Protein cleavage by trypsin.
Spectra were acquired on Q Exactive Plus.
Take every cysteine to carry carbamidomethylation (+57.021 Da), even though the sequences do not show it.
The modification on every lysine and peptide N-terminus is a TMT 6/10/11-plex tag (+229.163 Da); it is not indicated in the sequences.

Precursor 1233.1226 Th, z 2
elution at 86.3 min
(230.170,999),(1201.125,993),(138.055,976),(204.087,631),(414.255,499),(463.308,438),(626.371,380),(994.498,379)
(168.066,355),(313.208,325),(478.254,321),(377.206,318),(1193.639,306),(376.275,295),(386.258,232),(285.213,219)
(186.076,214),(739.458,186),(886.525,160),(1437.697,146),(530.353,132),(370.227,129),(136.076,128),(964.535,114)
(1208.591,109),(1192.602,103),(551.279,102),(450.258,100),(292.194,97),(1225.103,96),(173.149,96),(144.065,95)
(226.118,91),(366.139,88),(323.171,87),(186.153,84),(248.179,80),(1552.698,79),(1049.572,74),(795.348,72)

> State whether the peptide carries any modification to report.
Yes: oxidation on M1.

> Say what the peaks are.
376.275 y1 +K, 463.308 y2 +S, 626.371 y3 +Y, 739.458 y4 +L, 886.525 y5 +F, 1193.639 y8 +GSY, 1437.697 y10 +ED, 994.498 y15 2+, 377.206 b1 +M[+15.9949], 478.254 b2 +T, 414.255 b2-CH4SO, 964.535 b7-CH4SO, 450.258 a2, 1201.125 precursor-CH4SO 2+, 323.171 PPQ internal, 551.279 PPQLD internal, 136.076 Imm-Y, 230.170 cleaved tag

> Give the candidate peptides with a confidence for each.
1) M[+15.9949]TPPQLDEDGSYFLYSK (99%)

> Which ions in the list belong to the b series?
b1 and b2.

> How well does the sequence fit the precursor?
+2.8 ppm, based on a calculated m/z of 1233.1192.

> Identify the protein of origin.
Ig-like domain-containing protein (A0A8C0M9B5), residues 478 to 494; the same sequence is also encoded elsewhere (other genes: 16).